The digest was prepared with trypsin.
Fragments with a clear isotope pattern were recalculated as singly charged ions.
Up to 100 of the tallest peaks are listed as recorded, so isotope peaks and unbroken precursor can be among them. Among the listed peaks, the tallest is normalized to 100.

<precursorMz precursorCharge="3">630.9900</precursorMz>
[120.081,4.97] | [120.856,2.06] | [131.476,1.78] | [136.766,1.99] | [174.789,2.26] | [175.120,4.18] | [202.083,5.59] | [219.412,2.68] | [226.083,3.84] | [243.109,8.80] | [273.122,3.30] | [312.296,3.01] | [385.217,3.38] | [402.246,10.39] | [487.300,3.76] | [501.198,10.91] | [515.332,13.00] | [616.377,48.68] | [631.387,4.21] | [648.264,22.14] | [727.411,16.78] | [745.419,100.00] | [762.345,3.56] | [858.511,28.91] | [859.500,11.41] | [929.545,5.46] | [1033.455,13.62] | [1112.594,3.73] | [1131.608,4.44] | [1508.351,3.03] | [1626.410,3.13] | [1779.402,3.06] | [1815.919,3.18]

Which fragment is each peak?
  120.081 imm F
  175.120 y1
  202.083 internal SN
  226.083 b2-NH3
  243.109 b2
  273.122 internal SNA
  385.217 y3-NH3
  402.246 y3
  501.198 b4
  515.332 y4
  616.377 y5
  648.264 b5
  727.411 y6-H2O
  745.419 y6
  858.511 y7
  929.545 y8
  1033.455 b9
  1112.594 y10-H2O

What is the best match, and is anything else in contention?
  NQEEFISNALETINLR 99%

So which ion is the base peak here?
The peak at m/z 745.419 comes from y6, that is, the last 6 residues (ETINLR), charge 1+.